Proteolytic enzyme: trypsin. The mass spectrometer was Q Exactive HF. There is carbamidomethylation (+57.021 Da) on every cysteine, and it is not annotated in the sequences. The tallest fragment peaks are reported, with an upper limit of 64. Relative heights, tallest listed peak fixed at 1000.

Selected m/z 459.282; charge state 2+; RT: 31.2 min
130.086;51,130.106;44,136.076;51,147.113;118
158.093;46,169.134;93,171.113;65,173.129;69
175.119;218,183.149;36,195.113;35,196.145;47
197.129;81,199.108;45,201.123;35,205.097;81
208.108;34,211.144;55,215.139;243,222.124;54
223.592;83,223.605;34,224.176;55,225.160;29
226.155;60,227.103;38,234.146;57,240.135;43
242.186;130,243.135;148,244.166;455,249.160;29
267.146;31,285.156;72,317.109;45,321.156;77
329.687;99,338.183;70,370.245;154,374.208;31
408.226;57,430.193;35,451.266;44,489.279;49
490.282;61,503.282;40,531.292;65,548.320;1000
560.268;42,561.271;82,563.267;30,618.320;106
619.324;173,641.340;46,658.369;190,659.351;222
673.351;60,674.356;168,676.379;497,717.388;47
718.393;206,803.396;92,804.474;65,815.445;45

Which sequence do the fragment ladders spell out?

The 2+ precursor ion, m/z 459.282, has neutral mass 916.549 Da.

Reading the y ions from the C-terminus, with water plus a proton (19.018) as the start:
y1 175.119: +156.101 = R
y2 338.183: +163.064 = Y
y3 451.266: +113.083 = L/I
y4 548.320: +97.054 = P
y5 676.379: +128.059 = Q
y6 804.474: +128.095 = K
From the final y ion to the whole peptide (MH+): 113.08 = L/I

Take a proton (1.007) as the start and read the b series from the N-terminus:
b2 242.186: +241.179 = a gap, perhaps K + L/I
b3 370.245: +128.059 = Q

Peptide matched to the spectrum: LKQPLYR, computed mass 916.549 Da. Caveat: nothing in these steps tells L from I.

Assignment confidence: secure, 99%
Fragment assignments: 175.119 [y1], 338.183 [y2], 451.266 [y3], 548.320 [y4], 676.379 [y5], 804.474 [y6], 242.186 [b2], 370.245 [b3], 158.093 [y1-NH3], 321.156 [y2-NH3], 531.292 [y4-NH3], 659.351 [y5-NH3], 224.176 [b2-H2O], 225.160 [b2-NH3], 183.149 [PL-CO internal], 211.144 [PL internal], 374.208 [PLY internal], 136.076 [immonium Y]